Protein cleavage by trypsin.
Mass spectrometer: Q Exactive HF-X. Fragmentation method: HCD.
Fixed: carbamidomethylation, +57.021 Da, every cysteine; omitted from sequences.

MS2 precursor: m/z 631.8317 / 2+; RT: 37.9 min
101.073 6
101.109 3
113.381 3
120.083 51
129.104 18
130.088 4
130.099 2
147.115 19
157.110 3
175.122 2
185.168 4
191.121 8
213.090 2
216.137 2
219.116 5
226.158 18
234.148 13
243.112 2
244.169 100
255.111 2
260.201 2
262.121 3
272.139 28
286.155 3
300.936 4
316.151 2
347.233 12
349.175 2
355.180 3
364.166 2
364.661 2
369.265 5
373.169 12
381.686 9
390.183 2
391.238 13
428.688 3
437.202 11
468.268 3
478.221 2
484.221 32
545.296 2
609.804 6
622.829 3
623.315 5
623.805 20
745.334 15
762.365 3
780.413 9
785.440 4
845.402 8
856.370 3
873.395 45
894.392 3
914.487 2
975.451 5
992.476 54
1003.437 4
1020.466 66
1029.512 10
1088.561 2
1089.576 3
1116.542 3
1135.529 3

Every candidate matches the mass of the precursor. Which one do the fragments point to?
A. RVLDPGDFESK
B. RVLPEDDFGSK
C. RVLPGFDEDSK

C
Count of matched b and y ions: 7 for A, 6 for B and 10 for C.

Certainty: 99%
Peaks accounted for: y1 (147.115), y2 (234.148), y3 (349.175), y4 (478.221), y8 (894.392), b3 (369.265), b7 (785.440), b8 (914.487), b9 (1029.512), b10 (1116.542), y1-H2O (129.104), y1-NH3 (130.088), y2-H2O (216.137), precursor-H2O++ (622.829), precursor-NH3++ (623.315), immonium K (101.109), immonium F (120.083)